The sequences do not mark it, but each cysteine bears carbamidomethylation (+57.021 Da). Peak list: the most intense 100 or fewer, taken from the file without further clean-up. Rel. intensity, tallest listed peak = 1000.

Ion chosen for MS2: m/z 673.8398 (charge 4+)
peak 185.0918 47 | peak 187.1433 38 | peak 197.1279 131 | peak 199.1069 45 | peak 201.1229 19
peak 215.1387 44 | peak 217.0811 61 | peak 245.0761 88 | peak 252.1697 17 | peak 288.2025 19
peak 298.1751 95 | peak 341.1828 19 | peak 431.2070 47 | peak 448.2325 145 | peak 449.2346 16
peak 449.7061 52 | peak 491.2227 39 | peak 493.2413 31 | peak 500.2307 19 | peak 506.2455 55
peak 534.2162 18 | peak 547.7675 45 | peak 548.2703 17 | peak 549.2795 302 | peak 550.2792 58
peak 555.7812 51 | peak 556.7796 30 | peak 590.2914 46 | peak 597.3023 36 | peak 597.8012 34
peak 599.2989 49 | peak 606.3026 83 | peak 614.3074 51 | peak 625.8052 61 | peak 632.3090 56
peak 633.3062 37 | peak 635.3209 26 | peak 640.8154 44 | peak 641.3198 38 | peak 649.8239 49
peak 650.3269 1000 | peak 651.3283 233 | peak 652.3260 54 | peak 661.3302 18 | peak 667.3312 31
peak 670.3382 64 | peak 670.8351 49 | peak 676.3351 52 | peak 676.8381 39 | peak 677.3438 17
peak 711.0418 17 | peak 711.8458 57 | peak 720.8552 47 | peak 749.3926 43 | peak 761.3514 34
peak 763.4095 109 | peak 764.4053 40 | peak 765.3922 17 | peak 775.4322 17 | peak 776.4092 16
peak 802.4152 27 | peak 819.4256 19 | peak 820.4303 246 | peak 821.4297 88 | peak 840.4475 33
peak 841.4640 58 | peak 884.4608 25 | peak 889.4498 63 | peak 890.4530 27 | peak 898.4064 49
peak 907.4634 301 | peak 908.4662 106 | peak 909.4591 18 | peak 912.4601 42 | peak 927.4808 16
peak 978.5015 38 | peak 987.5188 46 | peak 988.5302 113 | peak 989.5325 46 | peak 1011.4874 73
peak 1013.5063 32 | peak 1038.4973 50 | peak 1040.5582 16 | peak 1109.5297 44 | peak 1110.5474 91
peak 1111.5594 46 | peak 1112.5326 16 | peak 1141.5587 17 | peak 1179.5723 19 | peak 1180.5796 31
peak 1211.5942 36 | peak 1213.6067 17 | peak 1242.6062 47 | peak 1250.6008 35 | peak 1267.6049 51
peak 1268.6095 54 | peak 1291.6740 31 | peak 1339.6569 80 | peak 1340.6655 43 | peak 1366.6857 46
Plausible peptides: {"LTTPTYGDLNHIVSAAMSGITTCLR": "50%", "LTTPTYGDLNHLVSAAMSGITTCLR": "50%"}
Neutral mass: 2691.330 Da
Interpreted peaks, assuming the first: 650.33: y5 | 549.28: y4 | 907.46: y8 | 820.43: y7 | 651.33: y5+i | 448.23: y3 | 197.13: b2-H2O | 763.41: y6 | 908.47: y8+i | 298.18: b3-H2O | 821.43: y7+i | 889.45: y8-H2O | 550.28: y4+i | 632.31: y5-H2O | 1268.61: y12+i | 652.33: y5+2i | 1267.60: y12 | 1038.50: y9 | 431.21: y3-NH3 | 1366.69: y13 | 199.11: internal TP | 1109.53: y10 | 215.14: b2 | 187.14: a2 | 1013.51: b20-NH3(2+) | 1180.58: y11 | 802.42: y7-H2O | 890.45: y8-H2O+i | 288.20: y2 | 534.22: internal PTYGD | 449.23: y3+i

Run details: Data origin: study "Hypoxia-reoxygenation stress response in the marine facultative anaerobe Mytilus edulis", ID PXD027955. In terms of species, the sample is from Mytilus edulis. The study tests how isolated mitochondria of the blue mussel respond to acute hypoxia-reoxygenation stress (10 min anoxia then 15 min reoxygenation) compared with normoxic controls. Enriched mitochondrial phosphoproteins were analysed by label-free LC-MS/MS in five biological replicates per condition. Experimental condition: material: digestive gland mitochondria; extract: phosphoprotein enrichment; treatment: normoxic control. The enzyme used for digestion was trypsin. For these measurements the instrument was Q Exactive.